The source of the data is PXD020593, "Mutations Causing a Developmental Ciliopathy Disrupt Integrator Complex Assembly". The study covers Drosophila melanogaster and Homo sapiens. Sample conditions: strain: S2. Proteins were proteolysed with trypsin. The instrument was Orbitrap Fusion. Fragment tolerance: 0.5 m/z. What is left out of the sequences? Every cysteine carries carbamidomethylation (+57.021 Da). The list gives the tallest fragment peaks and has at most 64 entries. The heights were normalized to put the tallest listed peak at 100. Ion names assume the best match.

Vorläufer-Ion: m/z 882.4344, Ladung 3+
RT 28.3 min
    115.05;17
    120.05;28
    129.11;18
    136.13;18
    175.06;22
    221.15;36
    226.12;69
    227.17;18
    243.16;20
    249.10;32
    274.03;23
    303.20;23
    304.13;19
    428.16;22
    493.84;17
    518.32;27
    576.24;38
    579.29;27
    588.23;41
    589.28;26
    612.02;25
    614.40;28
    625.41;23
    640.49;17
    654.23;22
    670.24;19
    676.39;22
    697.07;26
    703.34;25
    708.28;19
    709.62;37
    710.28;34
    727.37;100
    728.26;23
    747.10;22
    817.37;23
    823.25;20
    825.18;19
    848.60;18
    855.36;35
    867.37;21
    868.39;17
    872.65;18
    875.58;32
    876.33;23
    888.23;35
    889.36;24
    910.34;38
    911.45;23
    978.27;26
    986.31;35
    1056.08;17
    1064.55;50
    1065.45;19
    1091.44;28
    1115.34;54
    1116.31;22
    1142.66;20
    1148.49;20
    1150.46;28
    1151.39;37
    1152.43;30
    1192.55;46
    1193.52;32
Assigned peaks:
  120.05 Imm-F
  175.06 y1
  221.15 a2
  249.10 b2
  304.13 y2
  428.16 y6^2
  493.84 y7^2
  579.29 y4
  708.28 y5
  709.62 b12^2
  727.37 y11^2
  855.36 y6
  876.33 prec-H2O^3
  978.27 b8
  986.31 y7
  1091.44 b9
  1115.34 y8
  1116.31 y8 13C
  1142.66 y18^2
  1192.55 b10
  1193.52 b10 13C
Peptide matches: {"TFLSEREDLTPQIEMFEFKER": 0.99}
Modified residues: none
Monoisotopic mass: 2644.2843 Da
Mass error: -1.1 ppm
Backbone bonds with an ion: 13 of 20
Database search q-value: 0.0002
Observed mass: 2644.281 Da